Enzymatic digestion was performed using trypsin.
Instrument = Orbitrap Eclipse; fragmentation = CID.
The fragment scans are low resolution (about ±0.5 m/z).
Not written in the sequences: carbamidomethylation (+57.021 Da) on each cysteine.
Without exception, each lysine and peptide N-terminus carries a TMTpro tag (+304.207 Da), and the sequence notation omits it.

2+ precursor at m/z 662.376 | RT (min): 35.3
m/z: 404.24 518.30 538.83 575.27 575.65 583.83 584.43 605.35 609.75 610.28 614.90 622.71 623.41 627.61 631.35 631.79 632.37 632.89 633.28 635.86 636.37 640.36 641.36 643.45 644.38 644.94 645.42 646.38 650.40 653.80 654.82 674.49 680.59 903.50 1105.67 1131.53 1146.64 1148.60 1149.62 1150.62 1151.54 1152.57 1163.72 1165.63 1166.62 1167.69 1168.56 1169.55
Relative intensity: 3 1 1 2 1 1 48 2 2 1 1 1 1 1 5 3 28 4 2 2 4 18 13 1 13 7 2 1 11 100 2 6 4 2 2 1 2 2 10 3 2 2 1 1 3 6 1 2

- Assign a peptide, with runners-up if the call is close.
  VNRPGGYTR (fairly high)

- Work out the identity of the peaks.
  404.24 b(1)
632.37 y(6)-H2O
650.40 y(6)
653.80 precursor-H2O++
674.49 b(3)
1149.62 b(8)
1150.62 b(8) isotope

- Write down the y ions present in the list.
  y6.

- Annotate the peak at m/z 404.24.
  mz=404.24; ion=b(1); description=the first residue (V), charge 1+

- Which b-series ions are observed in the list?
  b1, b3 and b8.

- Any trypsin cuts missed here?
  It has none.